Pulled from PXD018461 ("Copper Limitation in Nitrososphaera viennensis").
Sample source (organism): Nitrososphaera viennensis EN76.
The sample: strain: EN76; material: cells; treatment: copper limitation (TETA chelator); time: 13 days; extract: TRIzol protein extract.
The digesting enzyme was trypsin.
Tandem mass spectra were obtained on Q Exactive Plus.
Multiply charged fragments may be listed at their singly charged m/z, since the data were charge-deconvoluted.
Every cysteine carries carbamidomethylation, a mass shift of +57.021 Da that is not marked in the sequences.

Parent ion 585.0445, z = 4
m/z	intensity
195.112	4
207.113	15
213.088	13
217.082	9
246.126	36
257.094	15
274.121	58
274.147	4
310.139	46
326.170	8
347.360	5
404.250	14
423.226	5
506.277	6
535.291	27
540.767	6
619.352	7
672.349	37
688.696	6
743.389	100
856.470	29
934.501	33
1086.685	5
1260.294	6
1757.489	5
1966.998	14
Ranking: {"ICPPDLKEGLDDQIAHMSGIK": "good, 90%"}
Calculated monoisotopic mass: 2336.1505 Da; Mass error: -0.7 ppm; Backbone bonds with an ion: 7 of 20; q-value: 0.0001; From protein: Mannosyl-3-phosphoglycerate synthase (mngA, A0A060HDM7); Measured neutral mass: 2336.149 Da; Residues the ladder does not order: I1-C2, P4-Q13, S18-K21
Labelled peaks: 195.112 = internal PP | 213.088 = internal PD | 246.126 = a2+ | 274.121 = b2+ | 310.139 = internal PPD | 326.170 = internal PDL | 404.250 = y4+ | 423.226 = internal PPDL | 535.291 = y5+ | 672.349 = y6+ | 688.696 = y19+++ | 743.389 = y7+ | 856.470 = y8+ | 1966.998 = y18+